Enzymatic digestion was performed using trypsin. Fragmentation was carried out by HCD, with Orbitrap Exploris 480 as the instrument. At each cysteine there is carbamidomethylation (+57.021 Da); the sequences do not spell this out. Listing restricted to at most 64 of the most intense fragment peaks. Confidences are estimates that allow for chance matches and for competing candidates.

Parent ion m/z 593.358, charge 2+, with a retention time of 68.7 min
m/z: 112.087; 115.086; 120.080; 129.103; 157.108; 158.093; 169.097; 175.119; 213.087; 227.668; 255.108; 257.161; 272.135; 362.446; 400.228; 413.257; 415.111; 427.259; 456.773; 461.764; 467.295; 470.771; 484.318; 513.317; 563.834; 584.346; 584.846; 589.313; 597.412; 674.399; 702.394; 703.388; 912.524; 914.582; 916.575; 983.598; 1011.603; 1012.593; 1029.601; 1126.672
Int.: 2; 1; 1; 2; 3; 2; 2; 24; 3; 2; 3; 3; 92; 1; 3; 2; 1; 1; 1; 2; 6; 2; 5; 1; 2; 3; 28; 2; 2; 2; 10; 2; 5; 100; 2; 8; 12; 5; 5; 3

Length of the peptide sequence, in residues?
10 residues.

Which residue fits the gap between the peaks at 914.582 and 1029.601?
The observed gap, 115.019, agrees with the residue mass of asparagine (N) with deamidation, 115.027.

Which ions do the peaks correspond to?
112.087 is Imm-R-NH3 | 120.080 is Imm-F | 157.108 is y1-H2O | 158.093 is y1-NH3 | 175.119 is y1 | 255.108 is b2-NH3 | 257.161 is y2-NH3 | 272.135 is b2 | 400.228 is b7++ | 456.773 is b8++ | 467.295 is y4-NH3 | 484.318 is y4 | 584.346 is p-H2O++ | 584.846 is p-NH3++ | 589.313 is b5 | 597.412 is y5 | 674.399 is a6 | 702.394 is b6 | 912.524 is b8 | 914.582 is y8 | 983.598 is a9 | 1011.603 is b9 | 1012.593 is y9-NH3 | 1029.601 is y9

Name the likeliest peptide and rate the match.
RN(+0.98)GFLLPLVR
Match confidence: 0.99

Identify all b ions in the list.
b2, b5, b6, b7, b8 and b9.

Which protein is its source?
Eosinophil peroxidase (EPX, P11678), residues 191 to 200.

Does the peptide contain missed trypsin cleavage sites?
n = 1; after R1.